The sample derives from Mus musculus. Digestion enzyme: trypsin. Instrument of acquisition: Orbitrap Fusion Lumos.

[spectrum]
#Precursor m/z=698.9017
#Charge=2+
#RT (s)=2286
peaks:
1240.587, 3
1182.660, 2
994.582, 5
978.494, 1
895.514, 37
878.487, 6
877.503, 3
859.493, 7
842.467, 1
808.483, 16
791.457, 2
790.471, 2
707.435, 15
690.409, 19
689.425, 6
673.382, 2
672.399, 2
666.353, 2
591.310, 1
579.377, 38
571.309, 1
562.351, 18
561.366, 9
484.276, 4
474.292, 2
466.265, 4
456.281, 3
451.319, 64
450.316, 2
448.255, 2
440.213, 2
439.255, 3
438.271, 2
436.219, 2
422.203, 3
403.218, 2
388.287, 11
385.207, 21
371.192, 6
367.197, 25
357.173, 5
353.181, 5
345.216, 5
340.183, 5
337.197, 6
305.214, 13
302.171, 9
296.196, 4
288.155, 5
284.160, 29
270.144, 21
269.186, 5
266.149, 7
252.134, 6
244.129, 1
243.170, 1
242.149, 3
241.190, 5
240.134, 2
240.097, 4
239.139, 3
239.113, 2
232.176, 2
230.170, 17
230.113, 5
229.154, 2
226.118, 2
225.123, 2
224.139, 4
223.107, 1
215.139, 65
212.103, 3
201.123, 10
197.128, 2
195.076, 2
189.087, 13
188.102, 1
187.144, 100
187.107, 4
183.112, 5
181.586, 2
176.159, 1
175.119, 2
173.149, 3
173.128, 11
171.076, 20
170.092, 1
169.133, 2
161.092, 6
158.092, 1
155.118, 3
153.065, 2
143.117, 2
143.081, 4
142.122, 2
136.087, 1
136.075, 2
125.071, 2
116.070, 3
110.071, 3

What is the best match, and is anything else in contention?
TLSTVSTQQK(+304.21)
Confidence in the match: confident, 99%

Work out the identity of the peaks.
161.09 = internal ST-28; 171.08 = internal ST-18; 173.13 = internal LS-28; 183.11 = internal LS-18; 187.11 = internal VS; 187.14 = a2; 189.09 = internal ST; 197.13 = b2-18; 201.12 = internal LS; 212.10 = internal TQ-18; 215.14 = b2; 230.11 = internal TQ; 270.14 = internal STV-18; 284.16 = b3-18; 288.16 = internal STV; 302.17 = b3; 305.21 = tag ion; 385.21 = b4-18; 403.22 = b4; 439.26 = y5-18^2+; 451.32 = y1; 484.28 = b5-18; 561.37 = y2-18; 562.35 = y2-17; 571.31 = b6-18; 579.38 = y2; 689.43 = y3-18; 690.41 = y3-17; 707.44 = y3; 790.47 = y4-18; 791.46 = y4-17; 808.48 = y4; 877.50 = y5-18; 878.49 = y5-17; 895.51 = y5; 994.58 = y6; 1182.66 = y8